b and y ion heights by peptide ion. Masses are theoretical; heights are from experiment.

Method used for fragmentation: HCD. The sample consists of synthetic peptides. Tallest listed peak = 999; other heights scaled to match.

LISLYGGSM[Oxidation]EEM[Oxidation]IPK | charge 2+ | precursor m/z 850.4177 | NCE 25
147.113 (99) <y1>
227.175 (258) <b2>
244.166 (560) <y2>
314.207 (300) <b3>
357.250 (74) <y3>
427.292 (111) <b4>
504.285 (43) <y4>
527.233 (35) <y9^2>
590.355 (98) <b5>
633.328 (59) <y5>
637.276 (363) <y11^2>
693.818 (124) <y12^2>
737.334 (211) <y13^2>
909.406 (53) <y7>
996.438 (112) <y8>
1053.459 (264) <y9>
1110.481 (999) <y10>
1273.544 (640) <y11>
1343.586 (29) <b12>
1386.628 (84) <y12>
1456.670 (115) <b13>
1473.660 (240) <y13>

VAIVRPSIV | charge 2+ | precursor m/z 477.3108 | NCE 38
118.086 (637) <y1>
171.113 (440) <b2>
415.255 (251) <y4>
571.356 (221) <y5>
670.425 (644) <y6>
723.451 (139) <b7>
783.509 (999) <y7>
854.546 (676) <y8>

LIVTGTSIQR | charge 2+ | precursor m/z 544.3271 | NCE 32
175.119 (56) <y1>
227.175 (643) <b2>
303.178 (21) <y2>
326.244 (67) <b3>
381.709 (15) <y7^2>
416.262 (20) <y3>
427.292 (23) <b4>
431.243 (13) <y8^2>
503.294 (56) <y4>
604.341 (74) <y5>
661.363 (411) <y6>
762.410 (766) <y7>
861.479 (999) <y8>
974.563 (36) <y9>

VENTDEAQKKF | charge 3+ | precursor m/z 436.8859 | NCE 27
166.086 (83) <y1>
229.118 (290) <b2>
275.671 (5) <y4^2>
294.181 (120) <y2>
311.190 (30) <y5^2>
343.161 (19) <b3>
375.711 (63) <y6^2>
422.276 (82) <y3>
433.224 (64) <y7^2>
483.748 (243) <y8^2>
540.770 (999) <y9^2>
550.335 (60) <y4>
559.236 (20) <b5>
572.286 (9) <b10^2>
605.291 (920) <y10^2>
621.372 (119) <y5>
688.278 (10) <b6>
750.414 (118) <y6>
865.441 (194) <y7>
966.489 (83) <y8>

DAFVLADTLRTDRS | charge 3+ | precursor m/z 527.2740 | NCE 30
106.050 (15) <y1>
187.071 (99) <b2>
262.151 (49) <y2>
334.140 (167) <b3>
374.209 (5) <y6^2>
424.733 (127) <y7^2>
433.208 (34) <b4>
478.226 (10) <y4>
482.246 (48) <y8^2>
517.765 (265) <y9^2>
546.292 (6) <b5>
574.307 (999) <y10^2>
602.322 (5) <b11^2>
617.329 (22) <b6>
623.841 (655) <y11^2>
697.375 (380) <y12^2>
737.886 (16) <b13^2>

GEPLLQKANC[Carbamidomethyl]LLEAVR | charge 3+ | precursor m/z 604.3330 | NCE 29
175.119 (85) <y1>
187.071 (198) <b2>
274.187 (30) <y2>
284.124 (58) <b3>
294.179 (34) <y5^2>
345.224 (124) <y3>
397.208 (40) <b4>
430.737 (10) <y7^2>
474.267 (286) <y4>
487.758 (10) <y8^2>
510.292 (35) <b5>
556.282 (23) <b10^2>
587.351 (540) <y5>
638.351 (19) <b6>
651.353 (226) <y11^2>
669.366 (9) <b12^2>
700.435 (150) <y6>
707.895 (999) <y12^2>
764.437 (430) <y13^2>
766.446 (13) <b7>
812.964 (848) <y14^2>
837.483 (9) <b8>
860.466 (78) <y7>
951.526 (8) <b9>
974.509 (97) <y8>
1045.546 (168) <y9>
1111.556 (8) <b10>
1173.641 (75) <y10>
1301.699 (29) <y11>
1414.783 (10) <y12>

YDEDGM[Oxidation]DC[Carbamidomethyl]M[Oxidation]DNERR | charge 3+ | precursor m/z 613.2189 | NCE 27
166.114 (28) <y2^2>
175.119 (10) <y1>
279.098 (462) <b2>
287.656 (14) <y4^2>
331.220 (26) <y2>
408.140 (74) <b3>
418.688 (8) <y6^2>
498.703 (140) <y7^2>
523.167 (60) <b4>
556.216 (106) <y8^2>
574.306 (27) <y4>
629.734 (49) <y9^2>
658.245 (526) <y10^2>
715.758 (519) <y11^2>
780.280 (999) <y12^2>
837.793 (964) <y13^2>

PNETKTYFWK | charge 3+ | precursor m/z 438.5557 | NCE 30
147.113 (733) <y1>
212.103 (595) <b2>
240.634 (22) <y3^2>
322.166 (146) <y4^2>
333.192 (999) <y2>
336.172 (99) <b6^2>
341.146 (502) <b3>
372.689 (25) <y5^2>
417.703 (29) <b7^2>
436.737 (83) <y6^2>
442.193 (276) <b4>
480.261 (855) <y3>
491.237 (19) <b8^2>
551.782 (82) <y8^2>
570.288 (240) <b5>
584.277 (21) <b9^2>
608.803 (617) <y9^2>
643.324 (850) <y4>
671.336 (21) <b6>
744.372 (837) <y5>
872.466 (180) <y6>
973.514 (317) <y7>
981.468 (57) <b8>